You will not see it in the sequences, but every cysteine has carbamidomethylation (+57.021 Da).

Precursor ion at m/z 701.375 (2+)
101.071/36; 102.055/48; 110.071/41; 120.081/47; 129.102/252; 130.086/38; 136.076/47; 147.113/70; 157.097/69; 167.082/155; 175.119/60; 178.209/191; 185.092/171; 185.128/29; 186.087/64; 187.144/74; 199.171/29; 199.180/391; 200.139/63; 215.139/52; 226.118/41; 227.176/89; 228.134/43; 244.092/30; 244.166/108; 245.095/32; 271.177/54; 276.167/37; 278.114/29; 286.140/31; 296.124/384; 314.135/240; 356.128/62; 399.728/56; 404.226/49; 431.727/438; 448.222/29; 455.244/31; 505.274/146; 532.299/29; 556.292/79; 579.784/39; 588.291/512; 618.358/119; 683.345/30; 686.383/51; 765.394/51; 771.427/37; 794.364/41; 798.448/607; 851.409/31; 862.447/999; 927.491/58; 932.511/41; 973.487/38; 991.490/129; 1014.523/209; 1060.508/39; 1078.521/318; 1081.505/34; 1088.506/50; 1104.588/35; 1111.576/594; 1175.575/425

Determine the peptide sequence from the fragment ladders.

The precursor ion at m/z 701.375 carries charge 2+, so its neutral mass is 1400.735 Da.

y series, C-terminal residue first, counted from water plus a proton (19.018):
y1 175.119: +156.101 = R
y2 276.167: +101.048 = T
y3 404.226: +128.059 = Q
y4 505.274: +101.048 = T
y5 618.358: +113.084 = L/I
y6 765.394: +147.036 = M(+15.99)
y7 862.447: +97.053 = P
y8 991.490: +129.043 = E
y9 1078.521: +87.031 = S
y10 1175.575: +97.054 = P
Beyond the last y ion, up to the whole peptide (MH+): 226.17 = a gap consistent with L/I + L/I

Together the steps give {226.17}PSEPM[Oxidation]LTQTR, with each open stretch written as its mass. Any L could be I.

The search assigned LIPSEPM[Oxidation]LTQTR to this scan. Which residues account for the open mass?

LI weighs 226.168, for the gap of 226.17.
Its calculated mass is 1400.733 Da, and the precursor gives 1400.735.

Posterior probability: 0.99
Ion assignments:
m/z 862.45: y7
m/z 798.45: y7-CH4SO
m/z 1111.58: y10-CH4SO
m/z 588.29: y10^2
m/z 431.73: y7^2
m/z 1175.58: y10
m/z 199.18: a2
m/z 296.12: internal-PSE-H2O
m/z 1078.52: y9
m/z 314.14: internal-PSE
m/z 1014.52: y9-CH4SO
m/z 185.09: internal-PS
m/z 167.08: internal-PS-H2O
m/z 505.27: y4
m/z 991.49: y8
m/z 618.36: y5
m/z 227.18: b2
m/z 556.29: y10-CH4SO^2
m/z 187.14: internal-LT-CO
m/z 157.10: internal-PS-CO
m/z 175.12: y1
m/z 927.49: y8-CH4SO
m/z 399.73: y7-CH4SO^2
m/z 215.14: internal-LT
m/z 765.39: y6
m/z 404.23: y3
m/z 102.06: Imm-E
m/z 1060.51: y9-H2O
m/z 973.49: y8-H2O
m/z 276.17: y2
m/z 101.07: Imm-Q
m/z 245.10: internal-PM[Oxidation]